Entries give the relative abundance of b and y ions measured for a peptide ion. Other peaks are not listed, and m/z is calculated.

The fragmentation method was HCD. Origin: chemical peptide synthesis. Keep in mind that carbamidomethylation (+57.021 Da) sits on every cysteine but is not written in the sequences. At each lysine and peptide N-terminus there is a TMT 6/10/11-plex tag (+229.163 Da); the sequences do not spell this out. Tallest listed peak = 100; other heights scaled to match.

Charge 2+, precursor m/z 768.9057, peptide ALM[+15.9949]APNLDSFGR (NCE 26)
<pre>
175.1190  7 <y(1)>
301.2073  29 <b(1)>
414.2914  29 <b(2)>
466.2408  100 <y(4)>
561.3268  14 <b(3)>
632.3639  21 <b(4)>
905.4476  21 <y(8)>
976.4847  14 <y(9)>
1071.5706  43 <b(8)>
1123.5200  7 <y(10)>
1236.6041  7 <y(11)>
</pre>

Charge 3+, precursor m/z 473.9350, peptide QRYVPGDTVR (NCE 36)
<pre>
175.1190  51 <y(1)>
257.6686  36 <b(2)²⁺>
274.1874  4 <y(2)>
322.6718  22 <y(6)²⁺>
339.2003  14 <b(3)²⁺>
358.2288  6 <b(1)>
375.2350  53 <y(3)>
388.7345  12 <b(4)²⁺>
437.2608  2 <b(5)²⁺>
465.7716  7 <b(6)²⁺>
490.2620  5 <y(4)>
523.2850  100 <b(7)²⁺>
531.7881  2 <y(9)²⁺>
547.2834  21 <y(5)>
573.8089  29 <b(8)²⁺>
623.3431  10 <b(9)²⁺>
644.3362  78 <y(6)>
677.3932  3 <b(3)>
743.4046  8 <y(7)>
776.4617  4 <b(4)>
906.4680  10 <y(8)>
1045.5629  7 <b(7)>
1146.6105  3 <b(8)>
</pre>

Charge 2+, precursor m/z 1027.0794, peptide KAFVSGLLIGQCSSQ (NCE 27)
<pre>
147.0764  14 <y(1)>
234.1084  20 <y(2)>
321.1405  7 <y(3)>
481.1711  68 <y(4)>
581.3734  27 <b(7)²⁺>
587.4281  20 <b(1)>
609.2297  15 <y(5)>
637.9155  95 <b(8)²⁺>
658.4652  13 <b(2)>
666.2512  94 <y(6)>
694.4575  87 <b(9)²⁺>
722.9683  23 <b(10)²⁺>
779.3352  52 <y(7)>
786.9975  77 <b(11)²⁺>
805.5336  17 <b(3)>
867.0128  74 <b(12)²⁺>
892.4193  32 <y(8)>
904.6021  45 <b(4)>
910.5289  65 <b(13)²⁺>
954.0449  88 <b(14)²⁺>
991.6341  18 <b(5)>
1048.6555  10 <b(6)>
1062.5248  4 <y(10)>
1149.5569  10 <y(11)>
1161.7396  49 <b(7)>
1274.8236  76 <b(8)>
1387.9077  100 <b(9)>
1444.9292  14 <b(10)>
1572.9878  17 <b(11)>
</pre>

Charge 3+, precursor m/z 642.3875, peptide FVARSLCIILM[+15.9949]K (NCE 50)
<pre>
352.2263  26 <b(4)²⁺>
376.2757  79 <y(1)>
377.2386  100 <b(1)>
395.7423  12 <b(5)²⁺>
452.2843  11 <b(6)²⁺>
476.3070  99 <b(2)>
523.3112  5 <y(2)>
532.2996  84 <b(7)²⁺>
547.3442  61 <b(3)>
588.8417  32 <b(8)²⁺>
645.3837  15 <b(9)²⁺>
703.4453  12 <b(4)>
775.4434  5 <b(11)²⁺>
903.5613  11 <b(6)>
1063.5920  20 <b(7)>
1176.6760  12 <b(8)>
1548.9167  10 <y(11)>
1549.8796  8 <b(11)>
</pre>

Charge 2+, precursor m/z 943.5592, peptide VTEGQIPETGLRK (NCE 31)
<pre>
329.2386  49 <b(1)>
376.2757  26 <y(1)>
430.2863  15 <b(2)>
515.3163  9 <y(7)²⁺>
559.3289  33 <b(3)>
571.8584  3 <y(8)²⁺>
616.3503  12 <b(4)>
664.3984  25 <y(10)²⁺>
702.4824  5 <y(4)>
744.4089  59 <b(5)>
755.9250  19 <b(12)²⁺>
779.4435  13 <y(12)²⁺>
803.5300  30 <y(5)>
857.4930  83 <b(6)>
932.5726  3 <y(6)>
1029.6254  100 <y(7)>
1083.5884  20 <b(8)>
1142.7095  19 <y(8)>
1270.7681  6 <y(9)>
1327.7896  39 <y(10)>
1456.8322  11 <y(11)>
1510.8427  10 <b(12)>
1557.8798  33 <y(12)>
</pre>